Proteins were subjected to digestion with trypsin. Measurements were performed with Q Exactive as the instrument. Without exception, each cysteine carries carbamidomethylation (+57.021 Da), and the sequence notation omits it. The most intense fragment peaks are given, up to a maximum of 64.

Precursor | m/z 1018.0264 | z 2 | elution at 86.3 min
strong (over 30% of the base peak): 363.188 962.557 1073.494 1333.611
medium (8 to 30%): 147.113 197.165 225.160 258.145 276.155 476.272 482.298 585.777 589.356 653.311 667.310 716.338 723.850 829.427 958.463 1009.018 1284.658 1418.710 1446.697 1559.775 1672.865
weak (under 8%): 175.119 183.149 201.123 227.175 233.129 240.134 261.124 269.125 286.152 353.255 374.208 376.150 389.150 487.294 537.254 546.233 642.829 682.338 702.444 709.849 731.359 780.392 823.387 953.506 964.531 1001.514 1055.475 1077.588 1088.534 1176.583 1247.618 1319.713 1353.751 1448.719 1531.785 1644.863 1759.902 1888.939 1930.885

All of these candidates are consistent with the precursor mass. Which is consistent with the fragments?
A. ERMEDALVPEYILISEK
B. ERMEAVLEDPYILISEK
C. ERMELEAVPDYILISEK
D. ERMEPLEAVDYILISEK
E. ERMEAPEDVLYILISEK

(B)
Matched b and y ions stand at 19 for A, 27 for B, 21 for C, 19 for D and 19 for E.

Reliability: confident, 99%
Matched peaks: 147.113 [y1] | 276.155 [y2] | 363.188 [y3] | 476.272 [y4] | 589.356 [y5] | 702.444 [y6] | 962.557 [y8] | 1077.588 [y9] | 1319.713 [y11] | 953.506 [y16(2+)] | 286.152 [b2] | 546.233 [b4] | 716.338 [b6] | 829.427 [b7] | 958.463 [b8] | 1073.494 [b9] | 537.254 [b9(2+)] | 585.777 [b10(2+)] | 1333.611 [b11] | 667.310 [b11(2+)] | 1446.697 [b12] | 723.850 [b12(2+)] | 1559.775 [b13] | 780.392 [b13(2+)] | 1672.865 [b14] | 1759.902 [b15] | 1888.939 [b16] | 258.145 [y2-H2O] | 269.125 [b2-NH3] | 1055.475 [b9-H2O] | 1531.785 [a13] | 1644.863 [a14] | 1009.018 [precursor-H2O(2+)] | 201.123 [int(IS)] | 227.175 [int(IL)] | 233.129 [int(PY-CO)] | 261.124 [int(PY)] | 374.208 [int(PYI)] | 376.150 [int(DPY)] | 487.294 [int(PYIL)]